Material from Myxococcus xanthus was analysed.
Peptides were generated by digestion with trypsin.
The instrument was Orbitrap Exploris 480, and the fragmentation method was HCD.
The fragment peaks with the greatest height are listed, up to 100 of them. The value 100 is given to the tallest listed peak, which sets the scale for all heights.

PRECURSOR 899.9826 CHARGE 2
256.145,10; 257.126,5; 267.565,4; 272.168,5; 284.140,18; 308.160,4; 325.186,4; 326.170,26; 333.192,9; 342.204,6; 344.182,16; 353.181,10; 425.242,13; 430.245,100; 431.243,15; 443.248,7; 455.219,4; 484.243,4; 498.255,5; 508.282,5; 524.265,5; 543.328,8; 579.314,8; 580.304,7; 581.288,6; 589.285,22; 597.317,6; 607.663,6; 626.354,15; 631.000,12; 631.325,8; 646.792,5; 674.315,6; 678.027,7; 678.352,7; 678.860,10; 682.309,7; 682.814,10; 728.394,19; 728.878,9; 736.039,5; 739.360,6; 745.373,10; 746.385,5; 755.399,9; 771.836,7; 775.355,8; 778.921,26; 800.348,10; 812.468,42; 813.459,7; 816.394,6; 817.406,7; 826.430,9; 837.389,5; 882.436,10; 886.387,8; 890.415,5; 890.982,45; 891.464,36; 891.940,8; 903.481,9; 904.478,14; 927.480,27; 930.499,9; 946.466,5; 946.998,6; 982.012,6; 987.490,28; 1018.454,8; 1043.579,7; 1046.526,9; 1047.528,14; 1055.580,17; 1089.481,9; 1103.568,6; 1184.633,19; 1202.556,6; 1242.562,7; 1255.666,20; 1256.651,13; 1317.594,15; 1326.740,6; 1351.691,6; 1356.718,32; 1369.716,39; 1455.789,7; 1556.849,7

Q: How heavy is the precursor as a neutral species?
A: The calculation (m/z − 1.00728) × 2 returns 1797.951 Da.

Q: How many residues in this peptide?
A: Its length is 16 residues.

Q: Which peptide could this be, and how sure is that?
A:
1) EITVTAEKDPTALPWK 99%

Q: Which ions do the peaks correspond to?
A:
ion	m/z
internal-PW-CO	256.145
internal-PW	284.140
b3-H2O	326.170
y2	333.192
b3	344.182
b4-H2O	425.242
y3	430.245
b4	443.248
y4	543.328
b6-H2O	597.317
y12 2+	678.860
y13 2+	728.394
y14 2+	778.921
y7	812.468
precursor-H2O 2+	890.982
precursor-NH3 2+	891.464
y8	927.480
b9	987.490
y9	1055.580
y10	1184.633
y11	1255.666
b12	1256.651
b13-H2O	1351.691
y12	1356.718
b13	1369.716
y13	1455.789
y14	1556.849

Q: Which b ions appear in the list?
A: b3, b4, b9, b12 and b13.

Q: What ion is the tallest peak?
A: The ion observed at m/z 430.245 is y3. It represents the last 3 residues (PWK), charge 1+.

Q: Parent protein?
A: Glyceraldehyde-3-phosphate dehydrogenase (BHS09_13545, A0A4Y6ATE4), residues 72 to 87.

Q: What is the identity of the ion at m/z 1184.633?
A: m/z 1184.633 is y10: the last 10 residues (EKDPTALPWK), charge 1+.